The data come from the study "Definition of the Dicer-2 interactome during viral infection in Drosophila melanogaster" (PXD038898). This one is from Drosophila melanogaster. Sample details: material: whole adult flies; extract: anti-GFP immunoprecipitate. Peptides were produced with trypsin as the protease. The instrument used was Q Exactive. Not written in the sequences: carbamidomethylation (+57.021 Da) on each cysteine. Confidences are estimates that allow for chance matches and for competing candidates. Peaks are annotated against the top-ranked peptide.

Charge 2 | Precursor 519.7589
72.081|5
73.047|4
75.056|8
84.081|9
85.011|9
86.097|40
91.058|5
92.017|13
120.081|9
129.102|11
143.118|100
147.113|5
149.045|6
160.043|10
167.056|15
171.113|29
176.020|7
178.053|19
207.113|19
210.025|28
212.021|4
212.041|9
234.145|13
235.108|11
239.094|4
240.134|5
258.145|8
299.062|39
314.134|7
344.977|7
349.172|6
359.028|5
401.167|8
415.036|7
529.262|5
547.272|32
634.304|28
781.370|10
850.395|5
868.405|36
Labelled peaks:
imm(K-NH3): 84.081
imm(L/I): 86.097
imm(F): 120.081
y1-H2O: 129.102
a2: 143.118
y1: 147.113
b2: 171.113
internal SF-CO: 207.113
y2: 234.145
internal SF: 235.108
b3-H2O: 240.134
b3: 258.145
internal PTD: 314.134
y3: 349.172
internal SPTD: 401.167
y5-H2O: 529.262
y5: 547.272
y6: 634.304
y7: 781.370
y8-H2O: 850.395
y8: 868.405
Proposed peptide: GISFSPTDSK
Est. probability: 99%
Precursor mass error: +0.3 ppm; Intensity explained: 66%; Bonds covered: 7 of 9; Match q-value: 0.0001; Protein's organism: Drosophila melanogaster; Order not fixed by the main ion series: G1-I2, P6-T7